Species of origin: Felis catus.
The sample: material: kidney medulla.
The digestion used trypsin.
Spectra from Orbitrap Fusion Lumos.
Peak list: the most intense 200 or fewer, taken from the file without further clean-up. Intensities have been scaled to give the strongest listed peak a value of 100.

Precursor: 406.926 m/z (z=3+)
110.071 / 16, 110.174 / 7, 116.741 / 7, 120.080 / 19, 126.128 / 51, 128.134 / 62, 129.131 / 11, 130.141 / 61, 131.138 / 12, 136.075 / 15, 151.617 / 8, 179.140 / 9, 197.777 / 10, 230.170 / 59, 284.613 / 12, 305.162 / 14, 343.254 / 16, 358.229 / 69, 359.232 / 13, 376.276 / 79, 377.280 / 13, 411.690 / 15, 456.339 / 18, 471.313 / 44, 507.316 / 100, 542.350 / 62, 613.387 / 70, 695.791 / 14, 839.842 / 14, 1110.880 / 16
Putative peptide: [TMT6plex]-QIAAVMK[TMT6plex]
Estimated probability: 99%
Organism: Felis catus; Observed mass: 1217.756 Da
Peak assignments:
ion	m/z
y2	507.316
y1	376.276
b4	613.387
b1	358.229
tag reporter	128.134
b3	542.350
tag reporter	130.141
tag ion	230.170
tag reporter	126.128
b2	471.313
b1 iso1	359.232
y1 iso1	377.280
tag reporter	131.138
tag reporter	129.131